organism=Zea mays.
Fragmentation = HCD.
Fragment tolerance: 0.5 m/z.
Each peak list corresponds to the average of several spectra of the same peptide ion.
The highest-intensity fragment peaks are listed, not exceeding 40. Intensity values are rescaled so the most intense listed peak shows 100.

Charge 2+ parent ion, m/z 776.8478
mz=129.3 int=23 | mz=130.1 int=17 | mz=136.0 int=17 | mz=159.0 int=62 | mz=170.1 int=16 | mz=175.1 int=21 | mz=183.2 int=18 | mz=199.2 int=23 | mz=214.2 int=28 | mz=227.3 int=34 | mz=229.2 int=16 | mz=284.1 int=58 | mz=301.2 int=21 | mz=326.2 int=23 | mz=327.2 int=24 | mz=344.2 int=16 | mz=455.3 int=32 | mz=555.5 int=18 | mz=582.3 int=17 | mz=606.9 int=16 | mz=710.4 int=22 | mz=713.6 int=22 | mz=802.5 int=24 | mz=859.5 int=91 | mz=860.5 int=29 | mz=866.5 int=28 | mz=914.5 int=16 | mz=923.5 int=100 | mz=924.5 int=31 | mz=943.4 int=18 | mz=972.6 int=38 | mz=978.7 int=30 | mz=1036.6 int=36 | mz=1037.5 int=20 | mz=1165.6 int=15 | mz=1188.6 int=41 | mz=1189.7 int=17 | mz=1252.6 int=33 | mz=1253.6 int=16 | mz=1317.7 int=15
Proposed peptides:
* WNSELGGVQM[Oxidation]EMR - 0.50
* WNSELGGVQMEM[Oxidation]R - 0.45
Fragment annotation, assuming the first: 175.1 [y1] | 582.3 [y4] | 710.4 [y5] | 866.5 [y7] | 923.5 [y8] | 1036.6 [y9] | 1165.6 [y10] | 1252.6 [y11] | 301.2 [b2] | 284.1 [b2-NH3] | 924.5 [y8 isotope] | 1037.5 [y9 isotope] | 1253.6 [y11 isotope]